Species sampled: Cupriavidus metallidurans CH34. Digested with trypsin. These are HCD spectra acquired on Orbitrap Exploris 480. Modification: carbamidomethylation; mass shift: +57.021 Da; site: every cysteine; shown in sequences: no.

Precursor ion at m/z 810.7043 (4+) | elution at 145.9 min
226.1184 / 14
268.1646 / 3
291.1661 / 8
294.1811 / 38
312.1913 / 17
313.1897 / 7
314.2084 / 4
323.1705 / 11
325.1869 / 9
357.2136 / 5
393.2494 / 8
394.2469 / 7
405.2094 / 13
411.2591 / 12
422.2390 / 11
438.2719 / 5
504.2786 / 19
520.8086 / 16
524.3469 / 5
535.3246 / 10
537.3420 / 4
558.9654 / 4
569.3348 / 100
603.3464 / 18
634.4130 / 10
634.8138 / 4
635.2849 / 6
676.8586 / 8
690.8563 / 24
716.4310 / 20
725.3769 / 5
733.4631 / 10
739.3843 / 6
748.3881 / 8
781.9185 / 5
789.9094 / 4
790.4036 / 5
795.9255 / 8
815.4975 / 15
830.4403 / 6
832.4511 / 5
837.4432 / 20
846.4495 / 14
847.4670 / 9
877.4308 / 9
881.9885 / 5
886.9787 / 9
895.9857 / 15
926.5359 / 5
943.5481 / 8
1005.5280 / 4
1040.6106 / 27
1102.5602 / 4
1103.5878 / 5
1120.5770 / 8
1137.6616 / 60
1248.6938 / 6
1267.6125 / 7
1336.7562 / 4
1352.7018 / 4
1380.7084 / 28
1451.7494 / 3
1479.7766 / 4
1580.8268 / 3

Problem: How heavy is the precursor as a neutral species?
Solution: 3238.788 Da, calculated as (m/z − 1.00728) × 4.

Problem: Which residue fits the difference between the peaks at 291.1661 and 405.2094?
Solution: The observed gap, 114.0433, agrees with the residue mass of asparagine (N), 114.0429.

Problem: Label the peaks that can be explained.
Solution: {"y3": 291.1661, "y4": 405.2094, "y5": 504.2786, "y6": 603.3464, "y7": 716.4310, "y8": 815.4975, "y10": 1040.6106, "y10^2": 520.8086, "y11": 1137.6616, "y11^2": 569.3348, "y13": 1336.7562, "b3": 357.2136, "b6": 748.3881, "b7": 877.4308, "b8": 1005.5280, "b10": 1267.6125, "b11": 1380.7084, "b11^2": 690.8563, "b12^2": 739.3843, "b13^2": 795.9255, "b14^2": 846.4495, "b15^2": 895.9857, "y9-NH3": 926.5359, "y12-NH3": 1248.6938, "b14-H2O^2": 837.4432, "b15-H2O^2": 886.9787, "a11": 1352.7018, "int(QP)": 226.1184, "int(PIT-H2O)": 294.1811, "int(PIT)": 312.1913, "int(IAQ)": 313.1897, "int(ITV)": 314.2084, "int(QPP)": 323.1705, "int(PQV)": 325.1869, "int(PITV)": 411.2591, "int(PPQV)": 422.2390, "int(PQVI)": 438.2719, "int(PITVI)": 524.3469, "int(PPQVI)": 535.3246, "int(PQVIV)": 537.3420}

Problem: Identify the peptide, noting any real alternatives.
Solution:
- KLDYDIEKDFIPITVIAQPPQVIVVNSGK | 99%

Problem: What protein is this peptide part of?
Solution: Extra-cytoplasmic Solute Receptor (bug, Q1LJK7), residues 118 to 146.

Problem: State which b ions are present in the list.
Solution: b3, b6, b7, b8, b10, b11, b12, b13, b14 and b15.

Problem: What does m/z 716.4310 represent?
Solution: mz=716.4310; ion=y7; description=the last 7 residues (IVVNSGK), charge 1+

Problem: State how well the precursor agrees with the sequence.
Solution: +0.9 ppm, based on a calculated m/z of 810.7036.